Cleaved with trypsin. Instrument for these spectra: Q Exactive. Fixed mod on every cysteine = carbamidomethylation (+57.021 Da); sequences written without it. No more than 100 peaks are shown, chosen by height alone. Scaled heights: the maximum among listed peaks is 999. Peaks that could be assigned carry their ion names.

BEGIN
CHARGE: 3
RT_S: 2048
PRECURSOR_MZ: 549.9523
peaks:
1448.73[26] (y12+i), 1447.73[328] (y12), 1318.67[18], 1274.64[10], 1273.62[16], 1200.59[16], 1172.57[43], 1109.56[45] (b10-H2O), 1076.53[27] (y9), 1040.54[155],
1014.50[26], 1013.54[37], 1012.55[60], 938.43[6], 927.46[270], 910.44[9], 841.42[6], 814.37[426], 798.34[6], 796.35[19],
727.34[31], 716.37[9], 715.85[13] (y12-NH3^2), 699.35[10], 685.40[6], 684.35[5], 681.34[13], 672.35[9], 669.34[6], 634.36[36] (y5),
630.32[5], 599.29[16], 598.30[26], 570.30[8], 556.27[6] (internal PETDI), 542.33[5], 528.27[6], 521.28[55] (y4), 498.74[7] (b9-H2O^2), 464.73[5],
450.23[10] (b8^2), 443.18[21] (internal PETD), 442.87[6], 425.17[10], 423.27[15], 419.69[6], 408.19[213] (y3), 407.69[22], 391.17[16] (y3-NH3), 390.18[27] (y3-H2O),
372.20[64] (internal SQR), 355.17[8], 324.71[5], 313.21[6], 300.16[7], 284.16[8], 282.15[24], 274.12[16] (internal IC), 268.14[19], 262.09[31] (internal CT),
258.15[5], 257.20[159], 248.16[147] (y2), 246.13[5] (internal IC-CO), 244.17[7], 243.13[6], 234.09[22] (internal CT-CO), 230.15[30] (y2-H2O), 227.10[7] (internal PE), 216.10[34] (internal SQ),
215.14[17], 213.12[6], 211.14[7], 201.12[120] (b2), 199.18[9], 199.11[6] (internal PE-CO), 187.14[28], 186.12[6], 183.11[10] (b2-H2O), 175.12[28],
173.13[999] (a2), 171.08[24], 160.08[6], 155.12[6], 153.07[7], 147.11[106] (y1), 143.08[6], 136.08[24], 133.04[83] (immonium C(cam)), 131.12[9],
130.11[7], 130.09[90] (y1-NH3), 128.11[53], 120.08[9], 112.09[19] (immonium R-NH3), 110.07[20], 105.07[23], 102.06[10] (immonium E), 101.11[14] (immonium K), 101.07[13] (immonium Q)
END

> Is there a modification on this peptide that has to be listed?
Negative.

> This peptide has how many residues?
Peptide length = 14 residues.

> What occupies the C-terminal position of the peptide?
Lysine, symbol K.

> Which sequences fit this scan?
SLSQRPETDIICTK [0.99]